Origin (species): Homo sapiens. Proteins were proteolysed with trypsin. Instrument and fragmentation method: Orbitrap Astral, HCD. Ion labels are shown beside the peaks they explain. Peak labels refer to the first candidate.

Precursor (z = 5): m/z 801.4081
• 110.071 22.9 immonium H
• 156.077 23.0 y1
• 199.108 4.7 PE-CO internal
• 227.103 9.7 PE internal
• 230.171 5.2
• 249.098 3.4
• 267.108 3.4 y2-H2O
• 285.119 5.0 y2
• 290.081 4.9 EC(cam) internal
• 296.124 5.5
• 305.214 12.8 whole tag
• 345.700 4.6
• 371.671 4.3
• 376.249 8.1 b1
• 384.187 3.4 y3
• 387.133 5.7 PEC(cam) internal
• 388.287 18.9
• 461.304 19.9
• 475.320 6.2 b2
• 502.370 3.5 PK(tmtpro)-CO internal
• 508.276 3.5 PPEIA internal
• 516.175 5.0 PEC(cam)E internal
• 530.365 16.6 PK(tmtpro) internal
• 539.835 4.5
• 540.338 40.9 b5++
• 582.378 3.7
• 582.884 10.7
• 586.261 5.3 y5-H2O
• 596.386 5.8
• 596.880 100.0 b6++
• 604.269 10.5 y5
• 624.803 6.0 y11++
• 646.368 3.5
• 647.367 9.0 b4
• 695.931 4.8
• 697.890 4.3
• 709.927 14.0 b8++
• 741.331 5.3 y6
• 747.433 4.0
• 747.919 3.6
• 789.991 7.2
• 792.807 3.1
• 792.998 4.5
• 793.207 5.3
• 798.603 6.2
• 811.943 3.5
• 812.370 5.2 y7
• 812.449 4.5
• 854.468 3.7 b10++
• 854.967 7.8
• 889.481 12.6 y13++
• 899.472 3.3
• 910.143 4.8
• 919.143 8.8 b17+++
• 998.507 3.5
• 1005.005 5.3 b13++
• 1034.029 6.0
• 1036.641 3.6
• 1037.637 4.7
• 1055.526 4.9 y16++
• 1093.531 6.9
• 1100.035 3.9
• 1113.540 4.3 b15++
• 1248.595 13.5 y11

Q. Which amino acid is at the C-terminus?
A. Histidine, i.e. H.

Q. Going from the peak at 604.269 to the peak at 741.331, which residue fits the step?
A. Delta = 137.062; match: histidine (H) (residue mass 137.059).

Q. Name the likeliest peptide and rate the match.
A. {"(tmtpro)-AVGDK(tmtpro)LPEC(cam)EADDGC(cam)PK(tmtpro)PPEIAHGYVEH": 0.99}

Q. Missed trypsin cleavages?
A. 1: after K5.

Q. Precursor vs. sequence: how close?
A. Error in ppm: -0.8 (calculated m/z 801.4087).

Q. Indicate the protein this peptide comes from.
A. Haptoglobin (HP, P00738), residues 78 to 105.